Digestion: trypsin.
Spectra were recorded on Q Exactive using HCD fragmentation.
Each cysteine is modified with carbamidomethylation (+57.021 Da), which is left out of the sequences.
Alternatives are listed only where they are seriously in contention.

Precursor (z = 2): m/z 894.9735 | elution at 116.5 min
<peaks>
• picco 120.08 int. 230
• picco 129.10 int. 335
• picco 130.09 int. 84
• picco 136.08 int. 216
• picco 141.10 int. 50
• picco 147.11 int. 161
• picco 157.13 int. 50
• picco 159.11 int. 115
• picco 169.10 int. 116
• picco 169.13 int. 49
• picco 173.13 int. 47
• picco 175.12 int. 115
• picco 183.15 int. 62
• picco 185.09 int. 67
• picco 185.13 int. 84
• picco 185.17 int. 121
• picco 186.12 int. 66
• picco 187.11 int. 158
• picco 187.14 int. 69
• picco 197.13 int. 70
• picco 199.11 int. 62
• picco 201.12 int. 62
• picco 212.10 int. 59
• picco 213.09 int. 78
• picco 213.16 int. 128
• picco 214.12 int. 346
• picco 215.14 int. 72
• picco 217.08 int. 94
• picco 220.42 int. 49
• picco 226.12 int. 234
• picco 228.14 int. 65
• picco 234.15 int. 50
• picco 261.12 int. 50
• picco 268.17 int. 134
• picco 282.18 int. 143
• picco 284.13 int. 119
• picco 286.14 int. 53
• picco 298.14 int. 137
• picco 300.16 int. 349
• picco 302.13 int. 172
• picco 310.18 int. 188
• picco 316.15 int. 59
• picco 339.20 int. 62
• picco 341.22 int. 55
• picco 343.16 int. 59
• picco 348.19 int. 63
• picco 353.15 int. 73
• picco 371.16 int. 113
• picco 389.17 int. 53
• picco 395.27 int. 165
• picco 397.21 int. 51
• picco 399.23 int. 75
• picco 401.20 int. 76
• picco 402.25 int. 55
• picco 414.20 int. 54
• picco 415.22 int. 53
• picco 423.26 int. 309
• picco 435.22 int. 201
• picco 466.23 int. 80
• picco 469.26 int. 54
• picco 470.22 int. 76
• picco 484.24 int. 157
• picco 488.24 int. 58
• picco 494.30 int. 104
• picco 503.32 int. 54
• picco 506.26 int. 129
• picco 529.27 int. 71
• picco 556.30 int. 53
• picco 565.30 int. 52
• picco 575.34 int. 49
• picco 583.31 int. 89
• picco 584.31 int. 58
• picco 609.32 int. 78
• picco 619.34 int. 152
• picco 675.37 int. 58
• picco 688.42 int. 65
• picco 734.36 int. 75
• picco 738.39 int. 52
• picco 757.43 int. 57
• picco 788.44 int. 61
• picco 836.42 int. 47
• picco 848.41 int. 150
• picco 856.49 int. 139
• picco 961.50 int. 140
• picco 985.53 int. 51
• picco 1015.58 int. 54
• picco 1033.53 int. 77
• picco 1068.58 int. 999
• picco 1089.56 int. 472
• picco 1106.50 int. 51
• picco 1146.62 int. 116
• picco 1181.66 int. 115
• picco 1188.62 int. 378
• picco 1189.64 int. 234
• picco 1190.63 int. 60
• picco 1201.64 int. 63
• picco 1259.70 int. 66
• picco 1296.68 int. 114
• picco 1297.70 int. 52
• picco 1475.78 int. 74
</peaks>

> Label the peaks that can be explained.
y1 = 147.11, y2 = 234.15, y3 = 348.19, y4 = 435.22, y5 = 506.26, y6 = 619.34, y8 = 848.41, y9 = 961.50, y11 = 1089.56, y12 = 1188.62, b2 = 187.11, b4 = 401.20, y1-H2O = 129.10, y1-NH3 = 130.09, b2-H2O = 169.10, b3-H2O = 268.17, b5-H2O = 470.22, b6-H2O = 583.31, a2 = 159.11, internal-VGA = 228.14, internal-SVD-H2O = 284.13, internal-DSI-H2O = 298.14, internal-DLA = 300.16, internal-SVD = 302.13, internal-DSI = 316.15, internal-IVGA = 341.22, internal-IND = 343.16, internal-SVDS = 389.17, internal-AIND = 414.20, internal-VDSI = 415.22

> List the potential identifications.
VSVDSIVGAINDLASNSK
Assignment confidence: 99%

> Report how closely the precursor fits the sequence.
Since the calculated m/z is 894.9705, the error works out to +3.3 ppm.